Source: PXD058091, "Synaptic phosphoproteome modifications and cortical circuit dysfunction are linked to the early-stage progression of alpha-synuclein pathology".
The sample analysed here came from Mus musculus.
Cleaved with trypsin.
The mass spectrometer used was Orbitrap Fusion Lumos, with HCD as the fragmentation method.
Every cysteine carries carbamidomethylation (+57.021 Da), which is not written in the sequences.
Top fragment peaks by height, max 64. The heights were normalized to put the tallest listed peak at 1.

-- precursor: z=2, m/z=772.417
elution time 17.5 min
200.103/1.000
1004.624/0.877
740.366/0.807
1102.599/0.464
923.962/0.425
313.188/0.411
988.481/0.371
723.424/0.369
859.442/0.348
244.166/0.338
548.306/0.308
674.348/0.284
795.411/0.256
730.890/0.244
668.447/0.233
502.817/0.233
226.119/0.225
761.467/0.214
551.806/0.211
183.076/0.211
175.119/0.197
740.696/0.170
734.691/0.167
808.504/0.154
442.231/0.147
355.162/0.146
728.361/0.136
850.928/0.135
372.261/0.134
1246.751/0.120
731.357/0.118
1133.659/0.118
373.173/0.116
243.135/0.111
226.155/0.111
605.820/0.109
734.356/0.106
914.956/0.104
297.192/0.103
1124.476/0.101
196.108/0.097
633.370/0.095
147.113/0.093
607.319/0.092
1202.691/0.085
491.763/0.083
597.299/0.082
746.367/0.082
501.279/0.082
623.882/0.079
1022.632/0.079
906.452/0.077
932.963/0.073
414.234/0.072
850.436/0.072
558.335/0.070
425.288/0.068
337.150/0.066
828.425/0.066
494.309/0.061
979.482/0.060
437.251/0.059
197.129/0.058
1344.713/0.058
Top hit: AQLEPVAS[+79.9663]PAKKPK
Confidence: firm
Mods: phosphorylation on S8
Monoisotopic mass: 1542.8171 Da
Explained intensity: 48%
Backbone bonds with an ion: 7 of 13
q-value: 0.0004
From protein: Plectin (Plec, Q9QXS1)
Protein positions: 1436-1449
Protein's organism: Mus musculus
Interpreted peaks: 147.113 (y(1)), 183.076 (b(2)-NH3), 197.129 (internal-PV), 200.103 (b(2)), 226.155 (y(2)-H2O), 243.135 (internal-LE), 244.166 (y(2)), 297.192 (internal-PAK), 313.188 (b(3)), 372.261 (y(3)), 414.234 (a(4)), 425.288 (internal-PAKK), 442.231 (b(4)), 502.817 (y(10)-H3PO4 2+), 551.806 (y(10) 2+), 607.319 (y(11)-H2O 2+), 623.882 (y(12)-H3PO4 2+), 668.447 (y(6)), 723.424 (precursor-H3PO4 2+), 808.504 (y(8)-H3PO4), 1004.624 (y(10)-H3PO4), 1102.599 (y(10)), 1133.659 (y(11)-H3PO4), 1202.691 (b(12)-H3PO4), 1246.751 (y(12)-H3PO4)